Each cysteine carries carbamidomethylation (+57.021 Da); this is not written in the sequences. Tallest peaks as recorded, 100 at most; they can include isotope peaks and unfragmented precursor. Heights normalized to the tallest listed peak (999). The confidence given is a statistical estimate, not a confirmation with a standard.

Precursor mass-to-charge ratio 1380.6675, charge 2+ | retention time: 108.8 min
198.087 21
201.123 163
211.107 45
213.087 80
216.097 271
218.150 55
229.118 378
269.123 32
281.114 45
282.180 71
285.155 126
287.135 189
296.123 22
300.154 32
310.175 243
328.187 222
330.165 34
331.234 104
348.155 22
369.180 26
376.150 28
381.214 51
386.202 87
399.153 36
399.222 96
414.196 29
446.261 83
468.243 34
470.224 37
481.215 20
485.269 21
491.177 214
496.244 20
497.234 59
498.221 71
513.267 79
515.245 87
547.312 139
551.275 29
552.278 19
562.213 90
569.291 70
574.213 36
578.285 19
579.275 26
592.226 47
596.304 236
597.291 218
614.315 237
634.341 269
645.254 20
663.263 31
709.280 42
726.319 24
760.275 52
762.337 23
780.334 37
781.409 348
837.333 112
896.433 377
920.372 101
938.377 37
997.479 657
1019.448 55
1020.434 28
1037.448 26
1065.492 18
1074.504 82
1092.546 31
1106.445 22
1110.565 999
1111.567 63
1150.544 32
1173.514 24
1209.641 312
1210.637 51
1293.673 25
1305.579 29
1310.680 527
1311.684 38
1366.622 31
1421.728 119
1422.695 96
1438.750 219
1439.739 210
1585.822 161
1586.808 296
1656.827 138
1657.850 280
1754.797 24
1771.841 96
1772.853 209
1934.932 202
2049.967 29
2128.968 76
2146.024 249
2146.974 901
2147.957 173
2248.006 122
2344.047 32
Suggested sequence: EVVANTPDYDAFQTVLTDFSTDLAK
Estimated confidence: 0.99
Chemical formula: C123H186N28O44
Calculated monoisotopic mass: 2759.3178 Da
Matched intensity: 66%
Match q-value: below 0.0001
Taxon: Sordaria macrospora
Precursor neutral mass: 2759.320 Da
Order taken from the database: E1-V2, Y9-D10, A24-K25
Peak identities:
198.087	int NT-H2O
201.123	a2
211.107	b2-H2O
213.087	int PD
216.097	int NT
218.150	y2
229.118	b2
269.123	int ANT-H2O
285.155	int VAN
287.135	int ANT
300.154	int DLA
310.175	b3-H2O
328.187	b3
330.165	int LTD
331.234	y3
376.150	int PDY
381.214	b4-H2O
386.202	int VANT
399.222	b4
446.261	y4
485.269	a5
491.177	int PDYD
496.244	b5-NH3
513.267	b5
547.312	y5
562.213	int PDYDA
596.304	b6-H2O
597.291	b6-NH3
614.315	b6
634.341	y6
709.280	int PDYDAF
781.409	y7
896.433	y8
997.479	y9
1065.492	y19-NH3(2+)
1092.546	y10-H2O
1110.565	y10
1111.567	y10 M+1
1209.641	y11
1210.637	y11 M+1
1293.673	y12-NH3
1305.579	b12-NH3
1310.680	y12
1311.684	y12 M+1
1421.728	y13-NH3
1438.750	y13
1585.822	y14
1656.827	y15
1934.932	y17
2049.967	y18

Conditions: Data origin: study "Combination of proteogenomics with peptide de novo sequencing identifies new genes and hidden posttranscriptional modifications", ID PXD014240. In terms of species, the sample is from Sordaria macrospora. Conditions of this sample: strain: R19027 (wild type); genotype: wild type; genome: PRJNA391581; material: mycelium; time: 7 days; medium: BMM liquid medium; method: trypsin digestion, pH 8. Digestion was done with trypsin.